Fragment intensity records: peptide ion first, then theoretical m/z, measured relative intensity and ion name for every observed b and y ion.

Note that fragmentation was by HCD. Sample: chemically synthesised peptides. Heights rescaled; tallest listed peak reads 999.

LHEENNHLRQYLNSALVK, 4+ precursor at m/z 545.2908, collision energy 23
147.113: 200 y1
246.181: 46 y2
251.150: 379 b2
259.171: 17 y5(2+)
430.302: 34 y4
437.694: 74 b7(2+)
478.901: 141 b11(3+)
494.236: 31 b8(2+)
516.595: 276 b12(3+)
554.610: 92 b13(3+)
557.309: 45 y14(3+)
583.620: 92 b14(3+)
596.346: 116 y10(2+)
600.323: 62 y15(3+)
607.299: 224 b15(3+)
631.377: 243 y6
643.338: 999 y16(3+)
644.994: 117 b16(3+)
652.888: 155 y11(2+)
689.024: 173 y17(3+)
774.389: 63 b12(2+)
831.411: 34 b13(2+)
910.445: 93 b15(2+)
966.987: 107 b16(2+)

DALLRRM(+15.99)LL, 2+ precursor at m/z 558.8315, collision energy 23
132.102: 14 y1
187.071: 13 b2
245.186: 10 y2
300.155: 28 b3
363.224: 16 b6(2+)
436.742: 40 b7(2+)
493.284: 44 b8(2+)
501.318: 999 y8(2+)
548.323: 13 y4
725.442: 12 b6

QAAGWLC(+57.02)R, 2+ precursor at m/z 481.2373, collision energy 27
175.119: 167 y1
200.103: 155 b2
271.140: 78 b3
317.660: 129 y4(2+)
328.162: 9 b4
335.150: 392 y2
346.171: 58 y5(2+)
381.689: 106 y6(2+)
448.234: 999 y3
634.313: 345 y4
691.334: 699 y5
762.372: 927 y6
787.356: 15 b7
833.409: 157 y7

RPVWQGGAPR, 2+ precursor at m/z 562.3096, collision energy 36
175.119: 380 y1
254.161: 29 b2
272.172: 166 y2
343.209: 24 y3
353.230: 69 b3
362.698: 41 b6(2+)
386.198: 15 y7(2+)
391.209: 24 b7(2+)
400.230: 52 y4
457.252: 170 y5
484.259: 128 y9(2+)
539.309: 57 b4
585.310: 142 y6
667.367: 55 b5
724.389: 19 b6
771.390: 401 y7
781.410: 194 b7
852.448: 529 b8
870.458: 240 y8
949.500: 117 b9
967.511: 999 y9

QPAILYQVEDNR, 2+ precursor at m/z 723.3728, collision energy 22
175.119: 35 y1
226.119: 38 b2
289.162: 234 y2
297.156: 57 b3
380.683: 5 y6(2+)
404.189: 149 y3
410.240: 69 b4
462.215: 23 y7(2+)
518.757: 85 y8(2+)
523.324: 74 b5
533.231: 370 y4
575.299: 113 y9(2+)
610.817: 80 y10(2+)
632.300: 377 y5
659.344: 70 y11(2+)
686.387: 51 b6
760.358: 576 y6
814.446: 15 b7
913.514: 13 b8
923.422: 999 y7
1036.506: 617 y8
1042.557: 6 b9
1149.590: 46 y9
1157.584: 21 b10
1220.627: 68 y10

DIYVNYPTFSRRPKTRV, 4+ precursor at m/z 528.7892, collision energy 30
118.086: 20 y1
229.118: 87 b2
378.746: 4 y6(2+)
392.182: 30 b3
448.933: 22 y11(3+)
503.288: 33 y12(3+)
541.302: 291 y13(3+)
574.325: 339 y14(3+)
600.383: 7 y5
628.680: 999 y15(3+)
666.374: 3 y16(3+)
672.897: 23 y11(2+)
754.428: 5 y12(2+)
811.450: 17 y13(2+)

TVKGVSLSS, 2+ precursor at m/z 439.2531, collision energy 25
106.050: 607 y1
193.082: 999 y2
201.123: 344 b2
286.674: 23 b6(2+)
306.166: 45 y3
329.218: 175 b3
339.195: 44 y7(2+)
343.216: 73 b7(2+)
386.240: 93 b4
386.732: 267 b8(2+)
393.198: 65 y4
485.308: 709 b5
549.288: 10 y6
572.340: 667 b6
677.383: 632 y7
685.424: 988 b7
772.456: 330 b8
776.451: 30 y8

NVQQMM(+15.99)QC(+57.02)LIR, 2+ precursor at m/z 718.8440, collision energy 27
175.119: 497 y1
214.119: 409 b2
288.203: 248 y2
342.177: 339 b3
401.287: 149 y3
470.236: 93 b4
484.230: 146 y7(2+)
561.318: 216 y4
601.276: 91 b5
612.288: 514 y9(2+)
661.823: 68 y10(2+)
689.376: 411 y5
836.412: 573 y6
967.452: 752 y7
1095.511: 999 y8
1223.569: 813 y9

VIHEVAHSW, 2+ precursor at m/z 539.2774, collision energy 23
205.097: 28 y1
213.160: 56 b2
292.129: 145 y2
350.219: 114 b3
393.716: 64 b7(2+)
429.188: 33 y3
433.201: 999 y7(2+)
437.233: 207 b8(2+)
479.261: 43 b4
489.743: 110 y8(2+)
500.225: 37 y4
578.330: 35 b5
599.294: 48 y5
649.367: 47 b6
728.336: 119 y6
786.426: 73 b7
865.395: 152 y7
873.458: 18 b8
978.479: 3 y8

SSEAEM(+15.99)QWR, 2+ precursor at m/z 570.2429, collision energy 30
175.071: 318 b2
175.119: 307 y1
304.114: 168 b3
318.650: 53 y4(2+)
361.198: 343 y2
375.151: 112 b4
383.171: 21 y5(2+)
418.690: 106 y6(2+)
483.211: 26 y7(2+)
489.257: 344 y3
504.194: 60 b5
526.727: 27 y8(2+)
636.292: 482 y4
765.335: 655 y5
836.372: 999 y6
965.415: 420 y7

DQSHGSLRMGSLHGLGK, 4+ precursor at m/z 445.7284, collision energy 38
147.113: 428 y1
159.113: 12 y3(2+)
204.134: 999 y2
244.093: 324 b2
256.153: 187 y5(2+)
317.218: 192 y3
331.125: 15 b3
374.240: 606 y4
384.722: 14 y8(2+)
438.243: 59 y13(3+)
468.184: 19 b4
469.558: 16 b13(3+)
483.930: 141 y14(3+)
511.299: 179 y5
535.246: 57 b10(2+)
578.762: 194 b11(2+)
628.351: 16 y12(2+)
635.304: 90 b12(2+)
656.861: 161 y13(2+)
768.436: 50 y8
899.477: 19 y9
1156.516: 16 b11

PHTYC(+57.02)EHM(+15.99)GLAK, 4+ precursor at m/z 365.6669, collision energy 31
118.063: 18 b2(2+)
147.113: 300 y1
218.150: 180 y2
235.119: 999 b2
336.167: 158 b3
336.679: 54 y6(2+)
358.137: 39 b8(3+)
388.255: 88 y4
463.185: 82 b7(2+)
481.215: 114 y8(2+)
535.291: 77 y5
565.213: 44 b9(2+)
788.303: 47 b6

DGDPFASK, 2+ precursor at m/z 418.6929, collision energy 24
147.113: 41 y1
173.056: 325 b2
234.145: 97 y2
275.155: 364 y5(2+)
288.083: 309 b3
305.182: 109 y3
332.669: 40 y6(2+)
361.179: 4 y7(2+)
452.250: 88 y4
532.204: 8 b5
549.303: 999 y5
603.241: 15 b6
664.330: 129 y6
690.273: 8 b7
721.352: 49 y7

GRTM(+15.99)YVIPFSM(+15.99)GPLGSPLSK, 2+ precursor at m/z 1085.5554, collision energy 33
147.113: 42 y1
214.130: 30 b2
234.145: 441 y2
347.229: 38 y3
444.282: 999 y4
531.314: 180 y5
588.335: 292 y6
724.345: 175 b6
773.421: 676 y15(2+)
798.472: 131 y8
837.429: 958 b7
855.493: 209 y9
1002.529: 31 y10
1081.550: 110 b9
1315.617: 47 b11
1333.682: 256 y13